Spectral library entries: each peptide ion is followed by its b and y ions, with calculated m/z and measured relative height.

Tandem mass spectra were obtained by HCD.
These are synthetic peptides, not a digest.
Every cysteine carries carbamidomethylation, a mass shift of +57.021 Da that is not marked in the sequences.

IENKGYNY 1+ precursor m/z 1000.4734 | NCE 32
[
887.389: 17 (y7)
819.400: 33 (b7)
758.347: 70 (y6)
705.357: 77 (b6)
644.304: 100 (y5)
542.293: 91 (b5)
485.272: 47 (b4)
357.177: 45 (b3)
296.124: 12 (y2)
]

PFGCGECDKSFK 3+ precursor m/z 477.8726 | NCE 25
[
970.430: 8 (y8)
923.302: 3 (b8)
913.408: 1 (y7)
784.366: 8 (y6)
667.779: 96 (y11++)
648.245: 6 (b6)
643.252: 3 (b11++)
624.335: 6 (y5)
594.245: 100 (y10++)
569.718: 4 (b10++)
565.734: 12 (y9++)
519.202: 5 (b5)
509.308: 5 (y4)
485.719: 7 (y8++)
462.181: 3 (b4)
392.687: 7 (y6++)
381.213: 6 (y3)
302.150: 2 (b3)
294.181: 3 (y2)
255.158: 3 (y4++)
245.128: 11 (b2)
147.113: 8 (y1)
]

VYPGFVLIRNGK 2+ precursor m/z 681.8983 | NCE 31
[
1100.657: 22 (y10)
1003.605: 8 (y9)
946.583: 5 (y8)
799.515: 9 (y7)
700.446: 12 (y6)
632.364: 7 (y11++)
587.362: 7 (y5)
564.282: 2 (b5)
550.832: 100 (y10++)
502.306: 3 (y9++)
474.278: 5 (y4)
473.795: 2 (y8++)
318.177: 1 (y3)
263.139: 5 (b2)
147.113: 4 (y1)
]

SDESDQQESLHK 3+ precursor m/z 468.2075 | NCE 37
[
1071.506: 9 (y9)
984.474: 10 (y8)
869.448: 8 (y7)
741.389: 25 (y6)
613.330: 51 (y5)
536.257: 2 (y9++)
534.168: 6 (b5)
492.741: 6 (y8++)
484.288: 47 (y4)
419.141: 4 (b4)
397.256: 16 (y3)
332.109: 20 (b3)
284.172: 91 (y2)
242.648: 2 (y4++)
203.066: 100 (b2)
147.113: 32 (y1)
]

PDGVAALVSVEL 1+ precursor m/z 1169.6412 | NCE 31
[
1038.547: 11 (b11)
810.436: 17 (b9)
723.404: 36 (b8)
624.335: 96 (b7)
511.251: 100 (b6)
440.214: 37 (b5)
369.177: 62 (b4)
270.108: 25 (b3)
]

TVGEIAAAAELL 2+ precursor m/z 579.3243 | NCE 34
[
913.463: 19 (b10)
784.420: 27 (b9)
713.383: 39 (b8)
642.346: 32 (b7)
571.309: 16 (b6)
500.271: 19 (b5)
387.187: 21 (b4)
374.229: 5 (y3)
258.145: 8 (b3)
245.186: 86 (y2)
201.123: 48 (b2)
132.102: 100 (y1)
]

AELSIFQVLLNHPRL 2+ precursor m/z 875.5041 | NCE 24
[
1549.921: 1 (y13)
1436.837: 8 (y12)
1365.753: 34 (b12)
1349.805: 6 (y11)
1236.721: 54 (y10)
1228.694: 7 (b11)
1114.651: 6 (b10)
1089.653: 29 (y9)
1001.567: 13 (b9)
961.594: 29 (y8)
888.483: 22 (b8)
862.526: 57 (y7)
839.986: 3 (y14++)
809.957: 12 (b14++)
789.414: 10 (b7)
775.464: 38 (y13++)
749.442: 44 (y6)
718.922: 28 (y12++)
675.406: 14 (y11++)
661.356: 8 (b6)
636.358: 38 (y5)
618.864: 19 (y10++)
545.330: 2 (y9++)
522.315: 47 (y4)
514.287: 12 (b5)
401.203: 20 (b4)
385.256: 100 (y3)
314.171: 12 (b3)
288.203: 3 (y2)
201.087: 11 (b2)
]

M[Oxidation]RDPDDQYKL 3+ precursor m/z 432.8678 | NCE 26
[
1037.399: 11 (b8)
874.336: 12 (b7)
781.373: 14 (y6)
746.277: 33 (b6)
666.346: 70 (y5)
631.250: 48 (b5)
575.280: 6 (y9++)
551.319: 26 (y4)
516.224: 20 (b4)
439.716: 8 (y7++)
423.260: 72 (y3)
419.171: 100 (b3)
373.642: 39 (b6++)
333.676: 6 (y5++)
316.129: 36 (b5++)
304.144: 4 (b2)
276.163: 5 (y4++)
260.197: 53 (y2)
258.615: 9 (b4++)
210.089: 14 (b3++)
132.102: 35 (y1)
]

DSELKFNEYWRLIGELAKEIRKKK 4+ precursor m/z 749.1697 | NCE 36
[
1211.192: 12 (y19++)
1137.658: 6 (y18++)
1080.636: 6 (y17++)
1033.023: 3 (b17++)
1016.115: 6 (y16++)
1000.663: 9 (y8)
997.505: 6 (b16++)
949.855: 9 (b23+++)
940.963: 16 (b15++)
931.204: 3 (y22+++)
929.625: 19 (y7)
907.157: 3 (b22+++)
888.190: 16 (y21+++)
850.495: 47 (y20+++)
847.930: 3 (b13++)
807.797: 75 (y19+++)
801.531: 47 (y6)
791.388: 6 (b12++)
774.730: 3 (b19+++)
763.493: 6 (y13++)
758.774: 22 (y18+++)
734.846: 6 (b11++)
706.951: 3 (y12++)
677.746: 12 (y16+++)
672.488: 25 (y5)
650.409: 6 (y11++)
559.404: 6 (y4)
557.377: 19 (y9++)
500.835: 16 (y8++)
465.316: 25 (y7++)
445.193: 19 (b4)
403.303: 6 (y3)
401.269: 9 (y6++)
336.748: 12 (y5++)
332.109: 100 (b3)
275.208: 12 (y2)
203.066: 41 (b2)
147.113: 53 (y1)
]

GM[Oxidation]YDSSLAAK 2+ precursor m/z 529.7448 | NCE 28
[
854.425: 100 (y8)
691.362: 34 (y7)
576.335: 19 (y6)
501.234: 5 (y9++)
489.303: 5 (y5)
483.154: 1 (b4)
427.716: 1 (y8++)
402.271: 3 (y4)
368.127: 4 (b3)
289.187: 8 (y3)
218.150: 7 (y2)
205.064: 41 (b2)
147.113: 6 (y1)
]